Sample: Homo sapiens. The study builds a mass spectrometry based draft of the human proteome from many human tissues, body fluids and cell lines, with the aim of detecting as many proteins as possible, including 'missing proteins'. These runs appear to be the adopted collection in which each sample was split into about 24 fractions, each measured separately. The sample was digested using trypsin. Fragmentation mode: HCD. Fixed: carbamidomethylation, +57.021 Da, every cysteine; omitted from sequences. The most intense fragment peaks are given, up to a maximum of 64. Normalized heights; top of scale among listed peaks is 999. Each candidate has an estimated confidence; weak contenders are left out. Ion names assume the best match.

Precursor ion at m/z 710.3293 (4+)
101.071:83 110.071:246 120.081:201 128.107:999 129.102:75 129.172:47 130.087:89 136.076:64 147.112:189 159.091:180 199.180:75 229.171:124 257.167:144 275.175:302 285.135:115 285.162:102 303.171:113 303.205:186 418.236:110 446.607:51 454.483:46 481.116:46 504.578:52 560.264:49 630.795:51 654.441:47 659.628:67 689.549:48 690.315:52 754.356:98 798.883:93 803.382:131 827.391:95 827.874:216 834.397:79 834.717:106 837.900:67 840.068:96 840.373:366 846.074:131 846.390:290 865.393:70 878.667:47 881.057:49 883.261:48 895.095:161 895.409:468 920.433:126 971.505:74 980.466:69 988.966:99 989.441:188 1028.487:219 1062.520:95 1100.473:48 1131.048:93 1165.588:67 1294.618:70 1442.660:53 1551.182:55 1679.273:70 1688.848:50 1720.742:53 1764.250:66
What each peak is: y1 +K at 147.112, y3 +GV at 303.205, y4 +D at 418.236, y9 at 971.505, y10 +G at 1028.487, y11 +H at 1165.588, y12 +E at 1294.618, y15++ +STN at 798.883, y16++ +G at 827.391, y17++ +W at 920.433, y18++ +H at 988.966, y18+++ at 659.628, y20+++ +HF at 754.356, y21+++ +F at 803.382, y22+++ +Q at 846.074, y23+++ +F at 895.095, b2 +[+42.0106]-LF at 303.171, y1-H2O at 129.102, y1-NH3 at 130.087, b2-H2O at 285.162, a1 at 128.107, a2 at 275.175, int(FH) at 285.135, int(FQFH) at 560.264, imm(Q) at 101.071, imm(H) at 110.071, imm(F) at 120.081, imm(W) at 159.091
What it could be: {"[+42.0106]-LFQFHFHWGSTNEHGSEHTVDGVK": 0.90}
Modifications: acetylation on the N-terminus | Molecular formula: C129H176N36O38 | Calculated monoisotopic mass: 2837.2946 Da | Error: -2.3 ppm | Intensity explained: 55% | Cleavages seen: 15 of 23 | Protein: Carbonic anhydrase 1 (CA1, P00915) | Position in protein: 91-114 | Precursor neutral mass: 2837.288 Da | Order not fixed by the main ion series: H5-F6, S10-N12, S16-V20, G22-V23